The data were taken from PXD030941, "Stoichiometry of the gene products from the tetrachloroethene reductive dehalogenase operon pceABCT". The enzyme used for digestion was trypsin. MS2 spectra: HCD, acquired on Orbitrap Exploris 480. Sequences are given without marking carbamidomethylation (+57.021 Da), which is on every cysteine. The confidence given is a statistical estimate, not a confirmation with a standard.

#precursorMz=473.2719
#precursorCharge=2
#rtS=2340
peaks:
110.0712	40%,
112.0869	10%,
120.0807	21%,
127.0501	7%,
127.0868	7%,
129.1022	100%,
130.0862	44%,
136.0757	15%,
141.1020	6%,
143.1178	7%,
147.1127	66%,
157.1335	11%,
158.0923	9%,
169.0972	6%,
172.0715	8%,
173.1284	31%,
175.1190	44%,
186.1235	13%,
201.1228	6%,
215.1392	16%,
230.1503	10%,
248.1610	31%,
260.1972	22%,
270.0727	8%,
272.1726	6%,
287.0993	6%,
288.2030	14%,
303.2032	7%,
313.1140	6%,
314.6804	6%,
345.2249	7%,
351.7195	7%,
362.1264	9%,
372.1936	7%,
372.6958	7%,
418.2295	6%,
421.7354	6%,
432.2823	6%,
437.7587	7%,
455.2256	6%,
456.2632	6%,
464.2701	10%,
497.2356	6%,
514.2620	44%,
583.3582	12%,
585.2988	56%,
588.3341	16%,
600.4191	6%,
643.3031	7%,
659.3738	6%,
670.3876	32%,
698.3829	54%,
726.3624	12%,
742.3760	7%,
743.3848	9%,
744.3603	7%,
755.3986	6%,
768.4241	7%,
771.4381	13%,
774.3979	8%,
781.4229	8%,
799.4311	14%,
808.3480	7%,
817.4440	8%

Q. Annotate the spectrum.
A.
y1 147.1127
y2 248.1610
y4 432.2823
b4 514.2620
b5 585.2988
b6 698.3829
b7 799.4311
y1-18 129.1022
y1-17 130.0862
y2-18 230.1503
b4-17 497.2356
b7-18 781.4229
a6 670.3876
a7 771.4381
parent-18^2 464.2701
R-17 immonium 112.0869

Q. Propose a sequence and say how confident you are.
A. {"REIDALTK": "very high"}

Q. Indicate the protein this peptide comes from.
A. Aspartate--tRNA(Asp/Asn) ligase (aspS, A0A857DHC8), residues 337 to 344.

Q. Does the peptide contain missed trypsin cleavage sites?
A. Yes; the enzyme missed 1, after R1.

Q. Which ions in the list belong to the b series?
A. b4, b5, b6 and b7.

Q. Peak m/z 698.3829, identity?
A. The ion at m/z 698.3829 is b6, corresponding to the first 6 residues (REIDAL), charge 1+.